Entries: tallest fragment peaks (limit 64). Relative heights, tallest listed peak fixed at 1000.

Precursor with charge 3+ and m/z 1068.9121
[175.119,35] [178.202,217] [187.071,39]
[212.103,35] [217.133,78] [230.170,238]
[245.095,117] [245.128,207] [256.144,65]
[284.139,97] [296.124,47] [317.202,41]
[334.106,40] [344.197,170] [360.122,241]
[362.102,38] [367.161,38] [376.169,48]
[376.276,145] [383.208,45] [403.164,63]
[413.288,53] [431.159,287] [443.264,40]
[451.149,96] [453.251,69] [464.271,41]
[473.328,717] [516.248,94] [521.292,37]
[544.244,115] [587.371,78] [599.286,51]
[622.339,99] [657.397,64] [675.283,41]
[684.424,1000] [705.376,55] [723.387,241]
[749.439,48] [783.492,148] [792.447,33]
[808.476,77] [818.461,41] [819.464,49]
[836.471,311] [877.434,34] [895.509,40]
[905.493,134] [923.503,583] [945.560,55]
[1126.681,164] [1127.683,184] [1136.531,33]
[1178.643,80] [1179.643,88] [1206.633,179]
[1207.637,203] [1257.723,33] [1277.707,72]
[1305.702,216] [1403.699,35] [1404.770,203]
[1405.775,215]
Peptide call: (+229.16)-SFGTTISPWVVPM(+15.99)DALMPFVVPNPK(+229.16) (prob. 0.85); else (+229.16)-SFGTTISPWVVPMDALM(+15.99)PFVVPNPK(+229.16) (prob. 0.15)
The doubt is over which residue is modified.
Calculated monoisotopic mass: 3203.7169 Da
Error: -0.8 ppm
Bond coverage: 17 of 24
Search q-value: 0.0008
Protein match: Fumarylacetoacetase (Fah, P35505)
Protein positions: 254-278
Organism: Mus musculus
Observed mass: 3203.714 Da
Residues the ladder does not order: P8-W9, P12-L16, P18-V20
Fragment ions, assuming the first: 187.071 int DA; 212.103 int PN; 217.133 int PF-CO; 230.170 intact tag; 245.095 int PM(+15.99); 245.128 int PF; 256.144 int PW-CO; 284.139 int PW; 317.202 b1; 334.106 int M(+15.99)DA; 344.197 int PFV; 360.122 int PM(+15.99)D; 376.169 int MPF; 376.276 y1; 383.208 int PWV; 431.159 int PM(+15.99)DA; 443.264 int PFVV; 464.271 b2; 473.328 y2; 521.292 b3; 544.244 int PM(+15.99)DAL; 587.371 y3; 622.339 b4; 675.283 int PM(+15.99)DALM; 684.424 y4; 705.376 b5-H2O; 723.387 b5; 783.492 y5; 808.476 a6; 818.461 b6-H2O; 836.471 b6; 895.509 a7; 905.493 b7-H2O; 923.503 b7; 1126.681 y8; 1127.683 y8 isotope; 1178.643 a9; 1179.643 a9 isotope; 1206.633 b9; 1207.637 b9 isotope; 1257.723 y9; 1277.707 a10; 1305.702 b10; 1404.770 b11; 1405.775 b11 isotope

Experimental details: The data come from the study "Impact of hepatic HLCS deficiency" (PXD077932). The analysed material came from Mus musculus. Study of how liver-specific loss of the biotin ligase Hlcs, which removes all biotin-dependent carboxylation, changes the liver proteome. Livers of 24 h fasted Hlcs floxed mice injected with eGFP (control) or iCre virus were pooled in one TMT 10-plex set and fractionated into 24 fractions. Sample conditions: run type: fraction series; material: liver; genotype: Hlcs floxed; time: 24 h fasted; tmt mix: eGFP-injected control and iCre-injected Hlcs liver knockout; fraction: 24. Digestion protease: trypsin. Precursors were fragmented using HCD; instrument: Orbitrap Fusion Lumos.